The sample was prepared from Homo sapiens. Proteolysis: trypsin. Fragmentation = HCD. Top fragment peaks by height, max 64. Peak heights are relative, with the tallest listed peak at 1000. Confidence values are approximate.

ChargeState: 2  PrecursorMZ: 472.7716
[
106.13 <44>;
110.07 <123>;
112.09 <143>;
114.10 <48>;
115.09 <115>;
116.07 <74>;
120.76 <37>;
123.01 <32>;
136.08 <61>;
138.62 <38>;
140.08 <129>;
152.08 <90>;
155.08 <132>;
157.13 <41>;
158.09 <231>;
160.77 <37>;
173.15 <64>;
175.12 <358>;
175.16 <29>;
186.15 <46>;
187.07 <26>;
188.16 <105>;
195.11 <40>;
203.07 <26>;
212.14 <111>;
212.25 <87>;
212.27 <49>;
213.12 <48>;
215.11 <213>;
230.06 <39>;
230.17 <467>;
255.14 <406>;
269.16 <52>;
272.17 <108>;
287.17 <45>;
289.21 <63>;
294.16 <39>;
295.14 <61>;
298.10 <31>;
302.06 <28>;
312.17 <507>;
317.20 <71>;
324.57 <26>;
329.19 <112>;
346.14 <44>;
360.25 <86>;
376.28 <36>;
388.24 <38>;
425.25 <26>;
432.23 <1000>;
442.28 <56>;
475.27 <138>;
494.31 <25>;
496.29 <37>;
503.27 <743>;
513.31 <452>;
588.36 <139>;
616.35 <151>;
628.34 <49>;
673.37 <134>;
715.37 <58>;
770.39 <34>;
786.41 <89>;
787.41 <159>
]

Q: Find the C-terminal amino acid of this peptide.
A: Residue: arginine (R).

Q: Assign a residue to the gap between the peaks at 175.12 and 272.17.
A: It works out to 97.05, which fits proline (P) (residue mass 97.05).

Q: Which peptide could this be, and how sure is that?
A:
* (+229.16)-SDAIGPR (99%)

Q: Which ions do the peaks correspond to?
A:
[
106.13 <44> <none>;
110.07 <123> <none>;
112.09 <143> <imm(R-NH3)>;
114.10 <48> <none>;
115.09 <115> <none>;
116.07 <74> <none>;
120.76 <37> <none>;
123.01 <32> <none>;
136.08 <61> <none>;
138.62 <38> <none>;
140.08 <129> <none>;
152.08 <90> <none>;
155.08 <132> <internal-GP>;
157.13 <41> <none>;
158.09 <231> <y1-NH3>;
160.77 <37> <none>;
173.15 <64> <none>;
175.12 <358> <y1>;
175.16 <29> <none>;
186.15 <46> <none>;
187.07 <26> <internal-DA>;
188.16 <105> <none>;
195.11 <40> <none>;
203.07 <26> <none>;
212.14 <111> <none>;
212.25 <87> <none>;
212.27 <49> <none>;
213.12 <48> <none>;
215.11 <213> <none>;
230.06 <39> <none>;
230.17 <467> <cleaved tag>;
255.14 <406> <y2-NH3>;
269.16 <52> <none>;
272.17 <108> <y2>;
287.17 <45> <none>;
289.21 <63> <a1>;
294.16 <39> <none>;
295.14 <61> <none>;
298.10 <31> <none>;
302.06 <28> <none>;
312.17 <507> <y3-NH3>;
317.20 <71> <b1>;
324.57 <26> <none>;
329.19 <112> <y3>;
346.14 <44> <none>;
360.25 <86> <none>;
376.28 <36> <none>;
388.24 <38> <none>;
425.25 <26> <y4-NH3>;
432.23 <1000> <b2>;
442.28 <56> <y4>;
475.27 <138> <a3>;
494.31 <25> <none>;
496.29 <37> <y5-NH3>;
503.27 <743> <b3>;
513.31 <452> <y5>;
588.36 <139> <a4>;
616.35 <151> <b4>;
628.34 <49> <y6>;
673.37 <134> <b5>;
715.37 <58> <none>;
770.39 <34> <none>;
786.41 <89> <none>;
787.41 <159> <none>
]

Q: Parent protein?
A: Protein FRG1 (FRG1, Q14331), residues 129 to 135.

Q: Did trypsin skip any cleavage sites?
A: Missed sites: 0.